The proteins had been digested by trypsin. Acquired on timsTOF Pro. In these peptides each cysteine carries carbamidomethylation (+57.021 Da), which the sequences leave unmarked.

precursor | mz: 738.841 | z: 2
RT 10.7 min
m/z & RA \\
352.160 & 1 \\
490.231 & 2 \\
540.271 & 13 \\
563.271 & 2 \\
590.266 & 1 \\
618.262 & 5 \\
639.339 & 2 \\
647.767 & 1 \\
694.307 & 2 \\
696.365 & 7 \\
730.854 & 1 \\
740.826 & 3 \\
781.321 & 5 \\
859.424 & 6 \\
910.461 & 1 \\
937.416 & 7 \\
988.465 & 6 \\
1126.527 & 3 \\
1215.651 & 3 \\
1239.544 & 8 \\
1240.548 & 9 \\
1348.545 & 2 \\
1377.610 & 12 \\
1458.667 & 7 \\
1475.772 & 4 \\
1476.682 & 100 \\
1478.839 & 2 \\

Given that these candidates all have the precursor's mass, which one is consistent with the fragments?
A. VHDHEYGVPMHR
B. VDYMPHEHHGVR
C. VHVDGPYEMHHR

Option A. Looking at matched b and y ions, we get 12 for A, 1 for B and 2 for C.

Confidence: 0.99
Identified fragments:
b3	352.160
y4	540.271
y9 2+	563.271
a5	590.266
b5	618.262
y5	639.339
y6	696.365
b6	781.321
y7	859.424
b8	937.416
y8	988.465
y10	1240.548
y11	1377.610
prec	1476.682